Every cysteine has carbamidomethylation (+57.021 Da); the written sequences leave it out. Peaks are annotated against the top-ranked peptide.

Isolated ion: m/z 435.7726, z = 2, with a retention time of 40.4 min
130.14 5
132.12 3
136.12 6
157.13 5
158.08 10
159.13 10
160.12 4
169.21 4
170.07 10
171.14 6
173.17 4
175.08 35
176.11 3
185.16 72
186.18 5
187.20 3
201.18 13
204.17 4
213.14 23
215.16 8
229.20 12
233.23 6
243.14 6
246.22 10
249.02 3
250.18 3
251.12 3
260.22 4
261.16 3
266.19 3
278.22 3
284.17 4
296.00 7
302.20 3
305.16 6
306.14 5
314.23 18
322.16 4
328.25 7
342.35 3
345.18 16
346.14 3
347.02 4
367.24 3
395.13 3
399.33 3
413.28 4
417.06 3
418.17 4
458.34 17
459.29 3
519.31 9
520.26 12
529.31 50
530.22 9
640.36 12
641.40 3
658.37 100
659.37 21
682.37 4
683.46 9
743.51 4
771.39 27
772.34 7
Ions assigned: 175.08 (y1), 246.22 (y2), 345.18 (y3), 458.34 (y4), 529.31 (y5), 658.37 (y6), 771.39 (y7), 213.14 (b2), 413.28 (b4), 157.13 (y1-H2O), 158.08 (y1-NH3), 229.20 (y2-NH3), 328.25 (y3-NH3), 640.36 (y6-H2O), 395.13 (b4-H2O), 185.16 (a2), 314.23 (a3), 459.29 (y4 13C), 530.22 (y5 13C), 659.37 (y6 13C), 772.34 (y7 13C)
Leading candidate: VLEALVAR (0.99)
Matched intensity: 69% | Cleavages seen: 7 of 7 | Observed mass: 869.531 Da | Order not fixed by the main ion series: none

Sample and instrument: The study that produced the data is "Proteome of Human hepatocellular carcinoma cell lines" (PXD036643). The sample derives from Homo sapiens. Sample conditions: run type: fraction series; strain: HCCLM3; material: cultured cells; health: hepatocellular carcinoma; medium: DMEM with 10% fetal bovine serum; extract: whole-cell lysate tryptic peptides, high-pH reversed-phase fractionated; fraction: 5. The proteins were cleaved with trypsin. The instrument was Q Exactive HF, and the fragmentation method was HCD. Expect fragment mass errors of up to 0.5 m/z.